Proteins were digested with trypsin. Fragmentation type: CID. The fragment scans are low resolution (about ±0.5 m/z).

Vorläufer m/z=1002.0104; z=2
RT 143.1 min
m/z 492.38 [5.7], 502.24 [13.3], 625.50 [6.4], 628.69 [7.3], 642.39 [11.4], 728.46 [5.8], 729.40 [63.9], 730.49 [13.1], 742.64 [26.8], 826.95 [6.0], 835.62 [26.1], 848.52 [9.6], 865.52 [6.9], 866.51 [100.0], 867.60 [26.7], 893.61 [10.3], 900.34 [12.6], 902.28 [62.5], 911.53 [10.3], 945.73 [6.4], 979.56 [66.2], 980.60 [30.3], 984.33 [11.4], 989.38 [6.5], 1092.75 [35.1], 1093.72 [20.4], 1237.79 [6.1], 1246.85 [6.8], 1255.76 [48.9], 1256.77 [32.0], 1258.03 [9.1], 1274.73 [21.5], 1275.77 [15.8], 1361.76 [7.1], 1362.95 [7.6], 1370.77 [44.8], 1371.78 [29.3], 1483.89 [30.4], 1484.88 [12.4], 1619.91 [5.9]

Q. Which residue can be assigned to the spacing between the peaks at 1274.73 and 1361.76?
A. It works out to 87.03, which fits serine (S) (residue mass 87.03).

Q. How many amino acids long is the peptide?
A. Residues: 17.

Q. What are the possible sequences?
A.
1. GFESVIDYLLHSQEVTR[Label:13C(6)15N(4)] (secure, 99%)

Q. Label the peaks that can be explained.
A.
642.39,y5+
729.40,y6+ +S
866.51,y7+ +H
979.56,y8+ +L
1092.75,y9+ +L
1255.76,y10+ +Y
628.69,y10++
1370.77,y11+ +D
1483.89,y12+ +I
742.64,y12++
835.62,y14++ +SV
900.34,y15++ +E
911.53,b8+
1274.73,b11+ +LLH
1361.76,b12+ +S
625.50,y5-NH3+
848.52,y7-H2O+
1237.79,y10-H2O+
502.24,b5-H2O+
893.61,b8-H2O+
492.38,a5+
1246.85,a11+
867.60,y7+ M+1
980.60,y8+ M+1
1093.72,y9+ M+1
1256.77,y10+ M+1
1275.77,b11+ M+1
1362.95,b12+ M+1
1371.78,y11+ M+1
1484.88,y12+ M+1

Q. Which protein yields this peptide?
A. Oligopeptidase F (pepF, A0A0H3KGB8), residues 247 to 263.

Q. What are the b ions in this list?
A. b8, b11 and b12.

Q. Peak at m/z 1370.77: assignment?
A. The m/z 1370.77 peak is y11+, meaning the last 11 residues (DYLLHSQEVTR), charge 1+.